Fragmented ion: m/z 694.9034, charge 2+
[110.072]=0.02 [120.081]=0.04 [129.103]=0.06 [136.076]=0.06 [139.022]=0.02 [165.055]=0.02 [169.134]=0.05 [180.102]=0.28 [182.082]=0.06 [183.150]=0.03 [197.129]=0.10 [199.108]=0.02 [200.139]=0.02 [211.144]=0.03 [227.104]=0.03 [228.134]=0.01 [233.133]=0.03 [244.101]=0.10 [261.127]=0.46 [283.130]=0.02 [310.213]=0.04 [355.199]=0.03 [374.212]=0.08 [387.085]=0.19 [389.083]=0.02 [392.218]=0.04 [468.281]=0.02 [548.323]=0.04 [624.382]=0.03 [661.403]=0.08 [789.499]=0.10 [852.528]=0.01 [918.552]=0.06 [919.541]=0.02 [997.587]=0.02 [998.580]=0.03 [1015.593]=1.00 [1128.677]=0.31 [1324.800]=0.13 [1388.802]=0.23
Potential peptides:
- LM[Oxidation]LPEKLRPLY [99%]
PTMs: oxidation on M2; Theoretical neutral mass: 1387.7897 Da; Precursor error: +1.8 ppm; Explained intensity: 72%; Backbone bonds with an ion: 7 of 10; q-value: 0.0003; Measured neutral mass: 1387.792 Da
Peaks accounted for: {"Imm-Y": 136.076, "y1": 182.082, "internal LP-CO": 183.150, "b2-CH4SO": 197.129, "internal PE-CO": 199.108, "internal LP": 211.144, "internal PE": 227.104, "a2": 233.133, "b2": 261.127, "b3-CH4SO": 310.213, "internal PEK": 355.199, "b3": 374.212, "y3": 392.218, "internal LPEK": 468.281, "y4": 548.323, "internal PEKLR": 624.382, "y5": 661.403, "y6": 789.499, "b8": 997.587, "y8": 1015.593, "y9": 1128.677, "prec": 1388.802}

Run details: Source species: Homo sapiens. Sample conditions: extract: MHC class I immunoprecipitated peptides. The peptides were measured without protease digestion. Mass spectrometer: orbitrap.